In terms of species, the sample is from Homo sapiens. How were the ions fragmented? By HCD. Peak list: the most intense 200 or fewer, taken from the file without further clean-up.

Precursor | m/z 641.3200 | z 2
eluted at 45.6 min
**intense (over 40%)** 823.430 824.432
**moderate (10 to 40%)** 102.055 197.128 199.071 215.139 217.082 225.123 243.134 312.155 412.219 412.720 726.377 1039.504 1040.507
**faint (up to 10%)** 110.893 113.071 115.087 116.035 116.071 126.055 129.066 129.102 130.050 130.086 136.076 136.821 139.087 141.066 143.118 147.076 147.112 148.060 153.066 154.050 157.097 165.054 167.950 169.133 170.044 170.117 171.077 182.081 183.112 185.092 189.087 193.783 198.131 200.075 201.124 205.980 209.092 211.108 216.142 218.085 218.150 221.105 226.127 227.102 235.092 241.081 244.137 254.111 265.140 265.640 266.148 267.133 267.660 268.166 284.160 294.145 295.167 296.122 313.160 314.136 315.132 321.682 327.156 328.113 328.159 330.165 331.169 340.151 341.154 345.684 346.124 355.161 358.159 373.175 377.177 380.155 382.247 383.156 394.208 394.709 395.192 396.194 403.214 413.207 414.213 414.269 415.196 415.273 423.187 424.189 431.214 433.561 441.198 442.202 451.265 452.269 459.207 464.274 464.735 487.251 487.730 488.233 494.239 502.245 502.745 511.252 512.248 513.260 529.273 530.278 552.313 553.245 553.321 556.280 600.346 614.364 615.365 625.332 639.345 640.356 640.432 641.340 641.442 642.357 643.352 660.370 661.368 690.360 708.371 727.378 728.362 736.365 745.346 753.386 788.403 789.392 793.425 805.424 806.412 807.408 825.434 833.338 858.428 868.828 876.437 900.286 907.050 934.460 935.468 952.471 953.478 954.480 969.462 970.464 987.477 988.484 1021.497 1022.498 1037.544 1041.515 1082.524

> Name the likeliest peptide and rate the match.
ELSEPSSTRIY
Conf.: 99%
Alternatives: -

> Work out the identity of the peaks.
823.43 -> y7 | 824.43 -> y7 13C | 215.14 -> a2 | 1039.50 -> y9 | 412.22 -> y7++ | 217.08 -> internal-SE | 199.07 -> internal-SE-H2O | 312.16 -> b3-H2O | 1040.51 -> y9 13C | 243.13 -> b2 | 102.06 -> a1 | 726.38 -> y6 | 412.72 -> y7++ 13C | 225.12 -> b2-H2O | 639.35 -> y5 | 952.47 -> y8 | 825.43 -> y7 13C2 | 330.17 -> b3 | 529.27 -> internal-PSSTR | 727.38 -> y6 13C | 189.09 -> internal-ST | 441.20 -> b4-H2O | 552.31 -> y4 | 216.14 -> a2 13C | 805.42 -> y7-H2O | 642.36 -> internal-PSSTRI | 182.08 -> y1 | 953.48 -> y8 13C | 157.10 -> internal-PS-CO | 313.16 -> b3-H2O 13C | 185.09 -> internal-PS | 1041.52 -> y9 13C2 | 171.08 -> internal-ST-H2O | 451.27 -> y3 | 934.46 -> y8-H2O | 1021.50 -> y9-H2O | 935.47 -> y8-H2O 13C | 459.21 -> b4 | 244.14 -> b2 13C | 136.08 -> immonium Y | 200.08 -> internal-SE-H2O 13C | 314.14 -> internal-SEP | 226.13 -> b2-H2O 13C | 209.09 -> internal-EP-H2O | 530.28 -> internal-PSSTR 13C | 218.09 -> internal-SE 13C | 403.21 -> y7-H2O++ | 331.17 -> b3 13C | 969.46 -> b9-H2O | 442.20 -> b4-H2O 13C | 553.32 -> y4 13C | 431.21 -> a4 | 511.25 -> y9-H2O++ | 183.11 -> internal-LS-H2O | 970.46 -> b9-H2O 13C | 201.12 -> internal-LS | 494.24 -> b9++ | 954.48 -> y8 13C2 | 708.37 -> y6-H2O | 1022.50 -> y9-H2O 13C | 452.27 -> y3 13C | 295.17 -> y2 | 296.12 -> internal-SEP-H2O | 988.48 -> b9 13C | 227.10 -> internal-EP | 987.48 -> b9

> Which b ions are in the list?
b2, b3, b4 and b9.

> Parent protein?
Carbamoyl-phosphate synthase [ammonia], mitochondrial (CPS1, P31327), residues 842 to 852.

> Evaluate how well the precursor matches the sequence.
The error is +0.5 ppm, given a calculated m/z of 641.3197.

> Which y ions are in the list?
y1, y2, y3, y4, y5, y6, y7, y8 and y9.